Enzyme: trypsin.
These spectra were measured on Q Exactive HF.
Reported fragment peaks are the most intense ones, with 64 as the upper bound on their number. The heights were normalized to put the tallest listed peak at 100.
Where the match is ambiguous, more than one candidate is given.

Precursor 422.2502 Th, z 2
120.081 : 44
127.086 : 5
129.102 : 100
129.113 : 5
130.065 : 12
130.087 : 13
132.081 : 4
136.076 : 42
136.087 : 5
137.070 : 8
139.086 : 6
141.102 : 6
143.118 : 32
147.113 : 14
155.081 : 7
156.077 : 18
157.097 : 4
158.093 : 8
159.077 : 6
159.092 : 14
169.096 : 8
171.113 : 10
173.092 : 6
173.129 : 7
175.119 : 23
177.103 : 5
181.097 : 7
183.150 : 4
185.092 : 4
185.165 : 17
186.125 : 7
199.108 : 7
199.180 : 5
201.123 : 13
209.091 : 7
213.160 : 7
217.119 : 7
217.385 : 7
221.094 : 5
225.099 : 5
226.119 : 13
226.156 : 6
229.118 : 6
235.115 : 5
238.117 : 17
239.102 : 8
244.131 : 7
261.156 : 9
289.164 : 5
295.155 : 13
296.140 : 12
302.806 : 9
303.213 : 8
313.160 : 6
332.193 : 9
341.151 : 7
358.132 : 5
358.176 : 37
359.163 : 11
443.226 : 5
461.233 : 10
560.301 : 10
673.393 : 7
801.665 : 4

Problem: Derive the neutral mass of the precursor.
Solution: The expression (m/z − 1.00728) × 2 evaluates to 842.486 Da.

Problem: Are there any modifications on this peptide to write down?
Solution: No modifications to list.

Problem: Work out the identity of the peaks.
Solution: 129.10 = y1-H2O; 143.12 = a2; 147.11 = y1; 130.09 = y1-NH3; 560.30 = y5; 461.23 = y4; 171.11 = b2; 261.16 = y2; 332.19 = y3; 244.13 = y2-NH3; 673.39 = y6; 443.23 = y4-H2O

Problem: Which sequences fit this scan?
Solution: GLLVEANK
Assignment confidence: very strong, 99%
Could also be: -

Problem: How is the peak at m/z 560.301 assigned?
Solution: m/z 560.301 represents y5, namely the last 5 residues (VEANK), charge 1+.

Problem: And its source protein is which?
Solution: Rhamnogalacturonase A/B/Epimerase-like pectate lyase domain-containing protein (Aud_003060, A0A8E0QPP0, Aspergillus udagawae), residues 641 to 648 (shared; other genes: 6).

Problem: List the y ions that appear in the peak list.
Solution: y1, y2, y3, y4, y5 and y6.

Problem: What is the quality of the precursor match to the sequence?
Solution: A theoretical m/z of 422.2504 puts the error at -0.4 ppm.